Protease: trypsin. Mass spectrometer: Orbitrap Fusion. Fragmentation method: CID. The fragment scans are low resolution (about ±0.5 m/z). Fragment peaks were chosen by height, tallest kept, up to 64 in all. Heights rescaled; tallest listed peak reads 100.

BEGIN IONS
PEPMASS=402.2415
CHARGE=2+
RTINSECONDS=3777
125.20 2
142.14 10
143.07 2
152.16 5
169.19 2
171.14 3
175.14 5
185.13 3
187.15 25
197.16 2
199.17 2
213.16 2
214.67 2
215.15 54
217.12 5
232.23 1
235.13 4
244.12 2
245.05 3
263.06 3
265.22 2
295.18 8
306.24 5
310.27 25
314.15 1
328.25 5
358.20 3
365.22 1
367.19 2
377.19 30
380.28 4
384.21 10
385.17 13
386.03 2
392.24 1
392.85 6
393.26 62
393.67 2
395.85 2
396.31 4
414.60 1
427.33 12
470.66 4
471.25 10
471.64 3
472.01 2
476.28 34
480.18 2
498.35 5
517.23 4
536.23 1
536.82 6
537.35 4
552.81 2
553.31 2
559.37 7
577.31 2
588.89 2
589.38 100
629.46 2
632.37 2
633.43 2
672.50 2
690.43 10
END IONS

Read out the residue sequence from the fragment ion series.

The neutral mass is 802.468 Da for the 2+ precursor at m/z 402.2415.

In the y series, reading runs from the C-terminus and begins at water plus a proton (19.018):
y1 175.14: +156.12 = R
y2 306.24: +131.10 = M
y3 377.19: +70.95 = A
y4 476.28: +99.09 = V
y5 589.38: +113.10 = L/I
y6 690.43: +101.05 = T
Going from the last y ion to the whole peptide (MH+): 113.05 = L/I

b ladder, read from the N-terminal end, beginning with a proton (1.007):
b2 215.15: +214.14 = a gap consistent with D + V, or L/I + T
b3 328.25: +113.10 = L/I
b4 427.33: +99.08 = V
b5 498.35: +71.02 = A
From the final b ion to the full peptide (MH+, water subtracted): 287.12 = a gap consistent with M + R, or T + W

The peptide matched here is LTLVAMR; its mass is calculated as 802.473 Da. The mass differences alone cannot distinguish L from I.

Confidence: high
Annotation: y1+ 175.14 | a2+ 187.15 | b2-H2O+ 197.16 | b2+ 215.15 | y5++ 295.18 | y2+ 306.24 | b3-H2O+ 310.27 | b3+ 328.25 | y3+ 377.19 | precursor-H2O++ 393.26 | b4+ 427.33 | y4+ 476.28 | b5+ 498.35 | y5+ 589.38 | y6+ 690.43